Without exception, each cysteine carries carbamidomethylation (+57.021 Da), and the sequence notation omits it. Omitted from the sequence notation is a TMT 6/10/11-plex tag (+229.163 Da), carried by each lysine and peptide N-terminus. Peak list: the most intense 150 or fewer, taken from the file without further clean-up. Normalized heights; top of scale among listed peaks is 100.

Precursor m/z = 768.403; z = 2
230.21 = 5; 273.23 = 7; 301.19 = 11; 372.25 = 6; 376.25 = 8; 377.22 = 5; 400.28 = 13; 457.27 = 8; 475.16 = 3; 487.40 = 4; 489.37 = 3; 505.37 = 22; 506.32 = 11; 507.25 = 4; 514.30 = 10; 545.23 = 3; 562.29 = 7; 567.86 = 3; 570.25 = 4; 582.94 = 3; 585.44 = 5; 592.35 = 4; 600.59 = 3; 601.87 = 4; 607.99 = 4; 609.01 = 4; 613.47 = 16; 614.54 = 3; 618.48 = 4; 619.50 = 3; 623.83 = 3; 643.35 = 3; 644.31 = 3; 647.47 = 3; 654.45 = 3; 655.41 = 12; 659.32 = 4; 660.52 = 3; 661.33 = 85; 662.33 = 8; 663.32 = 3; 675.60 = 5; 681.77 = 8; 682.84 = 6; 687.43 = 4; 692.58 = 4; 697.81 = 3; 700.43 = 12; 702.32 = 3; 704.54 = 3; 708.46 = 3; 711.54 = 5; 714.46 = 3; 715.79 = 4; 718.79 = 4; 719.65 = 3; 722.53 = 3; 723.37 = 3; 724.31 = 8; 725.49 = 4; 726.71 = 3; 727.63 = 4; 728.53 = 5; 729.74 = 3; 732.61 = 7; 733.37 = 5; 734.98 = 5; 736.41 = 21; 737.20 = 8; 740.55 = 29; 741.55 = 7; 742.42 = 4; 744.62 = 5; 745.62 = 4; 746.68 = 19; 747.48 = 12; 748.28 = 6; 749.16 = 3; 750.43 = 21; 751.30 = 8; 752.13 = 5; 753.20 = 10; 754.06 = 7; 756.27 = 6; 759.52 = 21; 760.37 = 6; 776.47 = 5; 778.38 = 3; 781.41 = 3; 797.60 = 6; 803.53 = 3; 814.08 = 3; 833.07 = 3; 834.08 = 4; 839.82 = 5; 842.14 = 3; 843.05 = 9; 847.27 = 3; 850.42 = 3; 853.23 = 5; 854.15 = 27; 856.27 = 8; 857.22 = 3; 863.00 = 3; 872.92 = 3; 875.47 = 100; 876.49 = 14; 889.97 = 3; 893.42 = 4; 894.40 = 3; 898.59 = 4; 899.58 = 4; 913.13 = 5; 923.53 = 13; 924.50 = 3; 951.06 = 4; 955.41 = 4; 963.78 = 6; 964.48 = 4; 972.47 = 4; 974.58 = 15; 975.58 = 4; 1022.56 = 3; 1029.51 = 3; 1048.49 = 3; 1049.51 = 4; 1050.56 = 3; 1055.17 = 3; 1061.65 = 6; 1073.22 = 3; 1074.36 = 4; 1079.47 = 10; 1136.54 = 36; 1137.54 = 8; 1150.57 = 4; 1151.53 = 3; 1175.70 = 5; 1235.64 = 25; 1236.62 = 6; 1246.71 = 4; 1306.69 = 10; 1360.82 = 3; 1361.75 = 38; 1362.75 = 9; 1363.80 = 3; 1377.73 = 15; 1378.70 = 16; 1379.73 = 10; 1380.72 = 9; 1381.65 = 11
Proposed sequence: AVGGVFDVSNADR (prob. 0.99)
Modified residues: only the fixed ones; Molecular formula: C63[13C]4H107N18[15N]O22; Calculated mass: 1534.7943 Da; Cleavages seen: 12 of 12; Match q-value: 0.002; Peptide ends: one end was not made by the enzyme; Stretches of unproven order: none
Peak identities: b1 at 301.19; a2 at 372.25; b2 at 400.28; b3 at 457.27; y4 at 475.16; b4 at 514.30; y5-NH3 at 545.23; y5 at 562.29; a5 at 585.44; b5 at 613.47; b5 iso1 at 614.54; y6-H2O at 643.35; y6-NH3 at 644.31; y6 at 661.33; y6 iso1 at 662.33; p-H2O++ at 759.52; y7 at 776.47; b7 at 875.47; b7 iso1 at 876.49; y8 at 923.53; y8 iso1 at 924.50; b8 at 974.58; b8 iso1 at 975.58; y9 at 1022.56; b9 at 1061.65; y10 at 1079.47; y11 at 1136.54; y11 iso1 at 1137.54; b10 at 1175.70; y12 at 1235.64; y12 iso1 at 1236.62; b11 at 1246.71; b12 at 1361.75; b12 iso1 at 1362.75

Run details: The sample derives from Mus musculus. Protein cleavage by trypsin. The instrument was Orbitrap Fusion Lumos, and the fragmentation method was CID. Fragment tolerance: 0.5 m/z.